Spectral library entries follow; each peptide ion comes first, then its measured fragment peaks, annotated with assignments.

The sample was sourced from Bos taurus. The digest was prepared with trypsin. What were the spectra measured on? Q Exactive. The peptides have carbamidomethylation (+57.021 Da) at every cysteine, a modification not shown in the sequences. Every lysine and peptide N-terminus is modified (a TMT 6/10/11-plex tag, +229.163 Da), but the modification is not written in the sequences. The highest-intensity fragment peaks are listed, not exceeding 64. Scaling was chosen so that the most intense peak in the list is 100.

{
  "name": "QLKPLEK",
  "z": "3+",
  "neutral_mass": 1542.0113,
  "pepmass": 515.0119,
  "mz_values": [100.097, 101.071, 102.055, 110.072, 120.081, 133.043, 136.076, 156.123, 158.127, 159.133, 173.149, 175.119, 175.156, 183.149, 186.153, 188.160, 229.167, 230.170, 247.198, 248.180, 313.244, 330.234, 330.271, 358.229, 376.276, 386.260, 400.791, 414.288, 414.789, 433.299, 443.315, 471.306, 487.307, 488.341, 500.318, 505.319, 505.862, 506.313, 509.340, 519.858, 536.860, 558.329, 584.380, 593.397, 618.411, 633.349, 635.364, 643.456, 648.919, 657.432, 670.445, 671.448, 684.447, 684.943, 692.950, 693.450, 715.454, 828.567, 915.587, 1028.667, 1226.767, 1228.772, 1232.789, 1234.786],
  "intensity_values": [3, 2, 3, 30, 6, 2, 8, 3, 3, 2, 5, 7, 7, 2, 4, 10, 3, 100, 3, 33, 4, 9, 3, 25, 23, 5, 10, 3, 21, 4, 3, 9, 3, 5, 2, 11, 3, 2, 3, 4, 8, 4, 4, 12, 3, 3, 2, 2, 2, 9, 4, 9, 3, 4, 18, 59, 39, 2, 2, 2, 3, 9, 3, 3],
  "annotation": ["", "Imm-Q", "Imm-E", "", "", "", "", "", "", "", "", "", "", "", "", "", "", "intact tag", "", "", "", "a1", "", "b1", "y1", "", "", "", "b3^2+", "", "a2", "", "y2-H2O", "", "", "y2", "", "", "parent-NH3^3+", "b5^2+", "y5^2+", "", "b6^2+", "y6^2+", "", "", "", "", "", "", "", "", "", "", "", "", "y4", "b3", "", "", "", "", "", ""]
}
Certainty: high, 99%

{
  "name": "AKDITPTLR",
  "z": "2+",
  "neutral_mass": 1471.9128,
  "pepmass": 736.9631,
  "mz_values": [100.104, 110.072, 112.087, 115.087, 116.071, 136.076, 155.126, 157.133, 158.092, 158.137, 173.149, 175.119, 175.156, 176.159, 188.159, 199.107, 230.170, 248.180, 273.212, 288.202, 301.208, 303.223, 331.218, 376.276, 387.249, 418.249, 443.791, 469.277, 477.324, 486.304, 494.315, 555.310, 571.354, 584.366, 587.356, 592.368, 616.365, 656.414, 658.383, 658.904, 687.866, 696.364, 696.871, 700.433, 706.947, 707.379, 709.435, 714.950, 727.954, 728.453, 773.492, 801.375, 815.466, 830.499, 838.435, 886.576, 987.629, 1235.612, 1236.608, 1243.754, 1271.782, 1297.778, 1298.785, 1315.793],
  "intensity_values": [4, 24, 4, 3, 4, 6, 5, 6, 6, 18, 4, 49, 5, 7, 8, 4, 67, 24, 4, 3, 5, 3, 7, 15, 16, 4, 3, 5, 3, 8, 7, 4, 3, 4, 4, 9, 5, 4, 3, 4, 4, 9, 100, 28, 5, 4, 3, 13, 5, 15, 24, 6, 4, 4, 5, 4, 7, 4, 10, 4, 7, 5, 9, 45],
  "annotation": ["", "", "Imm-R-NH3", "", "", "", "", "", "y1-NH3", "", "", "y1", "", "", "", "", "intact tag", "", "a1", "y2", "b1", "", "", "", "", "", "b4^2+", "y4-NH3", "", "y4", "b5^2+", "", "", "b7-H2O^2+", "y5", "", "", "", "", "", "", "", "", "y6", "", "", "", "", "parent-H2O^2+", "parent-NH3^2+", "b3", "", "y7", "", "", "b4", "b5", "", "", "", "", "", "", ""]
}
Certainty: high, 99%

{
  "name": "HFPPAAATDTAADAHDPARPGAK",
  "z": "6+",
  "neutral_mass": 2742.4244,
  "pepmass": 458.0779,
  "mz_values": [101.071, 110.072, 115.087, 120.081, 136.087, 141.102, 143.082, 144.066, 145.097, 155.081, 169.097, 170.121, 171.076, 173.092, 181.108, 189.087, 199.071, 209.104, 217.082, 230.170, 240.134, 242.113, 253.093, 257.652, 258.109, 266.149, 270.108, 292.181, 306.179, 308.171, 324.130, 325.198, 337.187, 339.234, 340.708, 354.705, 367.229, 376.227, 376.276, 390.223, 393.226, 416.905, 425.742, 439.157, 455.243, 461.260, 462.792, 463.292, 478.926, 486.302, 502.605, 502.779, 504.335, 510.194, 514.297, 520.806, 589.335, 601.387, 624.854, 682.369, 717.885, 753.407, 768.452, 779.438],
  "intensity_values": [3, 41, 9, 38, 3, 7, 7, 5, 13, 6, 9, 4, 5, 7, 6, 6, 10, 7, 7, 24, 5, 3, 13, 10, 6, 9, 7, 4, 39, 3, 6, 7, 8, 8, 10, 5, 39, 5, 4, 33, 10, 5, 24, 4, 5, 5, 5, 100, 9, 6, 7, 3, 3, 4, 56, 19, 13, 19, 11, 10, 8, 3, 10, 4],
  "annotation": ["", "Imm-H", "int AA-CO", "Imm-F", "", "int PA-CO", "int AA", "", "int AT-CO", "int PG", "int PA", "", "", "int AT", "int AH-CO", "int TD-CO", "int TD-H2O", "int AH", "int TD", "intact tag", "int PAA", "", "int HD", "b2^2+", "int AAD", "int PPA", "", "", "b3^2+", "", "int DAH", "int PAR", "int PPAA", "a1", "", "b4^2+", "b1", "", "y1", "b5^2+", "y9^3+", "y10^3+", "b6^2+", "int DAHD", "y11^3+", "b7^2+", "", "y7^2+", "y12^3+", "a2", "y13^3+", "b8-H2O^2+", "y3", "", "b2", "y8^2+", "y9^2+", "y4", "y10^2+", "y11^2+", "y12^2+", "y13^2+", "", "b5"]
}
Certainty: high, 99%

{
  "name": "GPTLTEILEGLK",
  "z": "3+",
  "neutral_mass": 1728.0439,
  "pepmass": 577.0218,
  "mz_values": [101.071, 102.055, 110.072, 120.081, 132.102, 136.076, 159.076, 159.091, 173.128, 175.119, 183.149, 185.092, 187.071, 188.160, 197.128, 199.180, 203.102, 211.144, 213.086, 215.139, 219.151, 230.170, 231.097, 243.133, 244.092, 248.180, 271.165, 287.191, 305.160, 321.692, 340.187, 341.211, 344.124, 350.216, 376.275, 405.730, 421.255, 468.256, 475.256, 485.293, 489.358, 503.249, 505.320, 534.339, 546.381, 560.271, 598.380, 615.647, 641.850, 642.370, 657.416, 675.423, 679.347, 681.415, 696.380, 699.423, 707.339, 710.380, 788.506, 800.470, 810.456, 827.462, 828.466, 941.546],
  "intensity_values": [11, 28, 33, 66, 11, 31, 11, 5, 5, 12, 7, 5, 7, 5, 7, 6, 7, 12, 9, 10, 4, 41, 8, 10, 5, 18, 7, 6, 5, 7, 16, 27, 5, 6, 68, 15, 5, 6, 6, 22, 18, 8, 10, 11, 70, 38, 23, 5, 5, 9, 7, 40, 5, 21, 5, 20, 5, 7, 15, 17, 6, 4, 100, 23],
  "annotation": ["", "Imm-E", "", "", "", "", "int EG-CO", "", "", "", "", "", "int EG", "", "int TL-H2O", "", "int TE-CO", "", "int TE-H2O", "int TL", "", "intact tag", "int TE", "int EI", "", "", "", "b1", "", "", "", "", "", "", "y1", "", "", "", "", "b3", "y2", "", "", "", "y3", "", "b4", "", "", "", "y4-H2O", "y4", "", "b5-H2O", "", "b5", "", "", "y5", "a6", "b6-H2O", "", "b6", "b7"]
}
Certainty: high, 99%